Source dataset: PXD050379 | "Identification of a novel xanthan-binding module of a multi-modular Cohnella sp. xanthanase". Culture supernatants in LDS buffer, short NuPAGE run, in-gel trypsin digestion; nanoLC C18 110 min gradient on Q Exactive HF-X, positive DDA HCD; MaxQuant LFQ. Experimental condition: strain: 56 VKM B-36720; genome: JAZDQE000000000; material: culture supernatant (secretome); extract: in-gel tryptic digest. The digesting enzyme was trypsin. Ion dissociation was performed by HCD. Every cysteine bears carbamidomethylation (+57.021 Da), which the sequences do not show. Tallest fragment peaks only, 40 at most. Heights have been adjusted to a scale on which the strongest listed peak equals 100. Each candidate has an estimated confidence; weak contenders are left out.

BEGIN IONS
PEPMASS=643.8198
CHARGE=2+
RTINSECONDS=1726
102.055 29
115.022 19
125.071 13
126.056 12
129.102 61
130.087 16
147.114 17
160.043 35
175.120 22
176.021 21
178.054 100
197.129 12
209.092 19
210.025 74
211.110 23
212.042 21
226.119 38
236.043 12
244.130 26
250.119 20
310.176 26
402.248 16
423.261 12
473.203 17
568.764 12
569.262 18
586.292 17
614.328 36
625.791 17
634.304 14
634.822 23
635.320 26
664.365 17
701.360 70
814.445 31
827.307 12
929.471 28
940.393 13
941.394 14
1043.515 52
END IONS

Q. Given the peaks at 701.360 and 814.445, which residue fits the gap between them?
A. Gap 113.085: leucine or isoleucine (L/I), residue mass 113.084.

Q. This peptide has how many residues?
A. 11 amino acid residues.

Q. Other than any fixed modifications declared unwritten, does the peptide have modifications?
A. No modification to report.

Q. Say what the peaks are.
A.
  175.120 y1+ +R
  402.248 y3+ +QV
  614.328 y5+ +PD
  701.360 y6+ +S
  814.445 y7+ +I
  929.471 y8+ +D
  1043.515 y9+ +N
  244.130 b2+ +DK
  473.203 b4+ +ND
  226.119 b2-H2O+
  569.262 b5-NH3+
  634.822 parent-H2O++
  635.320 parent-H2O++ isotope

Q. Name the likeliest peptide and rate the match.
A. DKNDISPDQVR
Probability correct: 99%

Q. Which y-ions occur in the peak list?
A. y1, y3, y5, y6, y7, y8 and y9.

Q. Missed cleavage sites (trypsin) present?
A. Missed after K2; count 1.

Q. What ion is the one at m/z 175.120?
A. Peak m/z 175.120 -> y1+: the last residue (R), charge 1+.

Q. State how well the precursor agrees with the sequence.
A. The error is -0.9 ppm relative to the theoretical m/z of 643.8204.